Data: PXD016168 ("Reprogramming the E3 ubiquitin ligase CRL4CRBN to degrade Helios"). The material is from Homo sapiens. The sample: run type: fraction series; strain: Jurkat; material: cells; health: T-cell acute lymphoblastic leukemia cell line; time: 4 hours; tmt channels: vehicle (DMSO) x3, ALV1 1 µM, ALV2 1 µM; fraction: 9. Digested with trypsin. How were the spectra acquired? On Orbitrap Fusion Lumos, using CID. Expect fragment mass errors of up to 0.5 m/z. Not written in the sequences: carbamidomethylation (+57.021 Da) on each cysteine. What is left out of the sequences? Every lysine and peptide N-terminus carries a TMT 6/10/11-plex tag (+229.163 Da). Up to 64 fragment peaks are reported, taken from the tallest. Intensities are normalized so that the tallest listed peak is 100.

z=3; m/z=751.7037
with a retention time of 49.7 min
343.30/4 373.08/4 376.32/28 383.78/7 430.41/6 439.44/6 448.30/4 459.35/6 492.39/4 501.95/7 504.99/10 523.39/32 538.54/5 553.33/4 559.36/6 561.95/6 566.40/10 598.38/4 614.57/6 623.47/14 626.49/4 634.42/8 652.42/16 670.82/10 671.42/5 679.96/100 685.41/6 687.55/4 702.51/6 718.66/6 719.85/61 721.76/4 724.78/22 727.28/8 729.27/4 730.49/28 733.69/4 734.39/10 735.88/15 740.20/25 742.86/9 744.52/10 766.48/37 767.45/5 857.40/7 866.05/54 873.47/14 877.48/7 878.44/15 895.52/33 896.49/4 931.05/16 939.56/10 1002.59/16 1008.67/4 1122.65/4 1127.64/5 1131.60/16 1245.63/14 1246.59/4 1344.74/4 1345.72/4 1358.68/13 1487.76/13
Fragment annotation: y1 +K = 376.32, y2 +M(+15.99) = 523.39, y3 +E = 652.42, y4 +N = 766.48, y4(2+) = 383.78, y5 +E = 895.52, y5(2+) = 448.30, y6 +L = 1008.67, y6(2+) = 504.99, y7 +N = 1122.65, y7(2+) = 561.95, y8(2+) +E = 626.49, b1 +L = 343.30, b2 +S = 430.41, b3 +E = 559.36, b5 +GQ = 744.52, b6 +E = 873.47, b7 +E = 1002.59, b7(2+) = 501.95, b8 +E = 1131.60, b8(2+) = 566.40, b9 +N = 1245.63, b9(2+) = 623.47, b10 +L = 1358.68, b10(2+) = 679.96, b11 +E = 1487.76, b13(2+) +NE = 866.05, b14(2+) +M(+15.99) = 939.56, y3-H2O = 634.42, y5-H2O = 877.48, y5-NH3 = 878.44, b4-H2O = 598.38, b10-H2O(2+) = 670.82, y4+i = 767.45, y5+i = 896.49, b9+i = 1246.59
Match: LSEGQEEENLENEM(+15.99)K [99%]
Modifications: oxidation on M14; Molecular formula: C87[13C]8H155N21[15N]2O37S; Precursor mass error: +0.4 ppm; Share of listed intensity explained: 66%; Observed mass: 2252.089 Da; Order not fixed by the main ion series: G4-Q5